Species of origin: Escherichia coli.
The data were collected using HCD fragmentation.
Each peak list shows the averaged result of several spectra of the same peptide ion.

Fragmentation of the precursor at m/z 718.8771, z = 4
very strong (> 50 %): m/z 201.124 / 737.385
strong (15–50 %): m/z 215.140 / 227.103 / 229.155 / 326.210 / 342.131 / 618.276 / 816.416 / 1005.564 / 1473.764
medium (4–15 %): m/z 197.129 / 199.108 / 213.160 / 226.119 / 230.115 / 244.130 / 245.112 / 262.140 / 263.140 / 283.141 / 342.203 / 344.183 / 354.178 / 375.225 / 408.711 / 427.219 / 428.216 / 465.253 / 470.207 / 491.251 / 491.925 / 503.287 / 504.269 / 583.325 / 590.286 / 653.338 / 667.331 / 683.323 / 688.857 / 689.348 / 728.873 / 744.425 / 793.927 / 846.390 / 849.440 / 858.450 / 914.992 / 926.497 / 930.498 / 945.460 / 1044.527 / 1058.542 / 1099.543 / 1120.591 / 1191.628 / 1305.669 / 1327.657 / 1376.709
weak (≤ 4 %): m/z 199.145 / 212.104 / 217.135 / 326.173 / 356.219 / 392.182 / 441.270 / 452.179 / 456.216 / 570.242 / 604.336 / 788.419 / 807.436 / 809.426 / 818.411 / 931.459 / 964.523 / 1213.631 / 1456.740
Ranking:
- DLPEDIYVVIEIPANADPIKYEIDK, 0.99
Formula: C132H206N28O43
Share of listed intensity explained: 69%
Backbone bonds with an ion: 18 of 24
Protein: Inorganic pyrophosphatase (ppa, P0A7A9)
Location: 11-35
Assignments:
int(PE-CO) 199.108
int(VV) 199.145
a2+ 201.124
int(VI) 213.160
int(PE) 227.103
y2-H2O+ 244.130
y2-NH3+ 245.112
y2+ 262.140
int(YV) 263.140
int(PAN) 283.141
b3+ 326.173
int(PED) 342.131
int(VIE) 342.203
int(PANA) 354.178
int(IEI) 356.219
y3+ 375.225
int(DIY) 392.182
int(VVIE) 441.270
int(DIYV) 491.251
y13+++ 491.925
y8++ 503.287
y4+ 504.269
b5+ 570.242
int(PEDIY) 618.276
y11++ 653.338
y5+ 667.331
b6+ 683.323
y12++ 688.857
y13-NH3++ 728.873
y13++ 737.385
int(PIKYEI) 744.425
y14++ 793.927
b7+ 846.390
y15-H2O++ 849.440
y15++ 858.450
y16++ 914.992
b8+ 945.460
y17++ 964.523
y8+ 1005.564
b9+ 1044.527
y9+ 1120.591
y10+ 1191.628
y11+ 1305.669
y12+ 1376.709
y13-NH3+ 1456.740
y13+ 1473.764